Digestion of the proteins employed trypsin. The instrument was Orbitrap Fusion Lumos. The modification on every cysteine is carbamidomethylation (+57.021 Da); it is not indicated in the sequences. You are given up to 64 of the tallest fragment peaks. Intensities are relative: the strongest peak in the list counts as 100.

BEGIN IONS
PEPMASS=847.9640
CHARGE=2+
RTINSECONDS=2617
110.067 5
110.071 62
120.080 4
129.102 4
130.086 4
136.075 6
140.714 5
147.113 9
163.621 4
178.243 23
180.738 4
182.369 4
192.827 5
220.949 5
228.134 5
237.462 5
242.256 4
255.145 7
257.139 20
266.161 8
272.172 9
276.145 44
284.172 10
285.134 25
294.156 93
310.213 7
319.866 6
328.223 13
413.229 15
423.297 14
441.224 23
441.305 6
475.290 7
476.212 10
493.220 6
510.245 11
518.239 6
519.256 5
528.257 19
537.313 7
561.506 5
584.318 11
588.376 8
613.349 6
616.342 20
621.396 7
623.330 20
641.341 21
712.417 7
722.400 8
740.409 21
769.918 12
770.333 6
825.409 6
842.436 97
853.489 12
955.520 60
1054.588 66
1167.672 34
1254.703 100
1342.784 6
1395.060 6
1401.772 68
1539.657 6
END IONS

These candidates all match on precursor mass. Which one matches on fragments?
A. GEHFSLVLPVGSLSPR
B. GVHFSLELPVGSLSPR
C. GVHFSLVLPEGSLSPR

Best fit: C
b and y ions with a match: 2 for A, 11 for B and 15 for C.

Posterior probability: 99%
Matched peaks: 1254.703 y12+ | 842.436 y8+ | 294.156 b3+ | 1401.772 y13+ | 1054.588 y10+ | 110.071 imm. H | 955.520 y9+ | 276.145 b3-H2O+ | 1167.672 y11+ | 285.134 internal HF | 441.224 b4+ | 740.409 b7+ | 641.341 b6+ | 257.139 internal HF-CO | 623.330 b6-H2O+ | 616.342 y6+ | 528.257 b5+ | 413.229 a4+ | 423.297 internal LVLP | 769.918 y14++ | 853.489 b8+ | 510.245 b5-H2O+ | 272.172 y2+ | 722.400 b7-H2O+ | 266.161 a3+ | 255.145 y2-NH3+ | 310.213 internal VLP | 712.417 a7+ | 613.349 a6+ | 825.409 y8-NH3+ | 129.102 a2+ | 120.080 imm. F